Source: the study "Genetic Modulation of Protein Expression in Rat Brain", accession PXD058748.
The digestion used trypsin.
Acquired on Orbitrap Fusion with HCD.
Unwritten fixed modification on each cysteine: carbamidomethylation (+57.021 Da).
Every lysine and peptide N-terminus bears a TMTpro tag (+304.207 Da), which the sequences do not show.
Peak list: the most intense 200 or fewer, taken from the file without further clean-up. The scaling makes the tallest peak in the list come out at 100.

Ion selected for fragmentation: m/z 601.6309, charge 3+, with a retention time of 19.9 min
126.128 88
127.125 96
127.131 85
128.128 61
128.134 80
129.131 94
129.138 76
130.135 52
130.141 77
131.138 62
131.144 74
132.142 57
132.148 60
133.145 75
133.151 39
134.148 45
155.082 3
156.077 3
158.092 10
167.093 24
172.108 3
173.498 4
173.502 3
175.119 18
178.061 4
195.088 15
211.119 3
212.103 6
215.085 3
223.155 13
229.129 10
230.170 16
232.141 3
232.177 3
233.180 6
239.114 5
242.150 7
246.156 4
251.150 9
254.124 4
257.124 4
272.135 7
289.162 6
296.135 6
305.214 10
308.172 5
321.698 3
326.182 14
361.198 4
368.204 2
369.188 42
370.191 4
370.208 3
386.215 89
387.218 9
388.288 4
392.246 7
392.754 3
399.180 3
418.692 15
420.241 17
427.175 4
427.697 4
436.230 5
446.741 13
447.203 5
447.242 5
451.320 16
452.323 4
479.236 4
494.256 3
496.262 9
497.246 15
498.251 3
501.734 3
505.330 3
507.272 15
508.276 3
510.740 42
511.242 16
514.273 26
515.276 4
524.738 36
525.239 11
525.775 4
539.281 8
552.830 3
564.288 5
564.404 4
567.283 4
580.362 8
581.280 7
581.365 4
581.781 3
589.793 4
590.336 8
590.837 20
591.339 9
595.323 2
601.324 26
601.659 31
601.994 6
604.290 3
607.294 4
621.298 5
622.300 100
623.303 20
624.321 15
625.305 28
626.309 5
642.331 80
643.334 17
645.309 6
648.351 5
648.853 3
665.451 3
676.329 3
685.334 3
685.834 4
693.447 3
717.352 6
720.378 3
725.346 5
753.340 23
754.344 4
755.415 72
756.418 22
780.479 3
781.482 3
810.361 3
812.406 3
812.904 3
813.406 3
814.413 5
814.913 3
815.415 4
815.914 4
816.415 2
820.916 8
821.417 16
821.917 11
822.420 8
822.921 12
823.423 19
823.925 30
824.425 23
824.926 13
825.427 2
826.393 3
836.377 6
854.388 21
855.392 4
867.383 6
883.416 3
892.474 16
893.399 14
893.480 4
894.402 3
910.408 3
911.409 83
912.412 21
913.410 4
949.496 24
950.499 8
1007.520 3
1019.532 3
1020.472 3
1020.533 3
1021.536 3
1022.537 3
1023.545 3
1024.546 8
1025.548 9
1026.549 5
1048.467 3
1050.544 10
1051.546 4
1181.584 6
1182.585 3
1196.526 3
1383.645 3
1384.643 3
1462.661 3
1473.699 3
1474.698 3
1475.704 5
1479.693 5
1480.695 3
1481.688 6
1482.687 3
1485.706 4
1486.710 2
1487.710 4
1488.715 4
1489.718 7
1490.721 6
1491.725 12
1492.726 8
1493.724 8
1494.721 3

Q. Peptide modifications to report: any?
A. No, none to report.

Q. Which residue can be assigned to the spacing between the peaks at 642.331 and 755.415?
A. The interval measures 113.084 and matches leucine or isoleucine (L/I), residue mass 113.084.

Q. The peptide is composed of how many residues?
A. 14 residues in total.

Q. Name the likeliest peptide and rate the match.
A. {"DSDMTGHIQQPGGR": "near certain"}

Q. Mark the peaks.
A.
b3 622.30
reporter ion 127.13
reporter ion 129.13
y4 386.22
reporter ion 126.13
reporter ion 127.13
b6 911.41
y6 642.33
reporter ion 128.13
reporter ion 130.14
reporter ion 129.14
reporter ion 133.15
reporter ion 131.14
y7 755.42
reporter ion 131.14
reporter ion 128.13
reporter ion 132.15
reporter ion 132.14
reporter ion 130.14
reporter ion 134.15
y4-17 369.19
reporter ion 133.15
b7^2 524.74
y6-17 625.31
y5 514.27
internal-GH-28 167.09
y9 949.50
b4 753.34
y7 iso1 756.42
b5 854.39
b6 iso1 912.41
b3 iso1 623.30
y1 175.12
y6 iso1 643.33
b1 420.24
y8 892.47
internal-GH 195.09
y5-17 497.25
b2 507.27
b6-18 893.40
internal-HI-28 223.16
y8^2 446.74
b7^2 iso1 525.24
y10 1050.54
whole tag 305.21
y1-17 158.09
internal-QQ-28 229.13
internal-HI 251.15
y4 iso1 387.22
y9 iso1 950.50
a1 392.25
b8^2 581.28
y3-17 272.14
internal-IQ 242.15
b5-18 836.38
internal-TGH 296.14
y3 289.16
b9^2 645.31
y11 1181.58
internal-PGG 212.10
internal-GHIQ 436.23
internal-GHI 308.17
a4 725.35
y6-17 iso1 626.31
y8^2 iso1 447.24
b6 iso2 913.41
b4 iso1 754.34
internal-QQ 257.12
y10 iso1 1051.55
b5 iso1 855.39
y5 iso1 515.28
internal-MTGH 427.18
y10^2 525.78
y4-17 iso1 370.19
y8 iso1 893.48
b7 1048.47
b3-18 604.29
y2 232.14
b2 iso1 508.28
b8^2 iso1 581.78
y13 1383.65
a6 883.42
a7 1020.47
internal-PG 155.08
y13 iso1 1384.64
internal-IQQ 370.21
b6-18 iso1 894.40
y11 iso1 1182.59
y5-17 iso1 498.25
a5 826.39
y4-18 368.20

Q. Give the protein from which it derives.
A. Solute carrier family 7 (Cationic amino acid transporter, y+ system), member 10, isoform CRA_a (Slc7a10, A6JAA4), residues 4 to 17.

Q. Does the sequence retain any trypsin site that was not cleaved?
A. It has none.

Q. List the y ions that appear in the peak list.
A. y1, y2, y3, y4, y5, y6, y7, y8, y9, y10, y11 and y13.

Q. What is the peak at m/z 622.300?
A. That peak, m/z 622.300, is b3: the first 3 residues (DSD), charge 1+.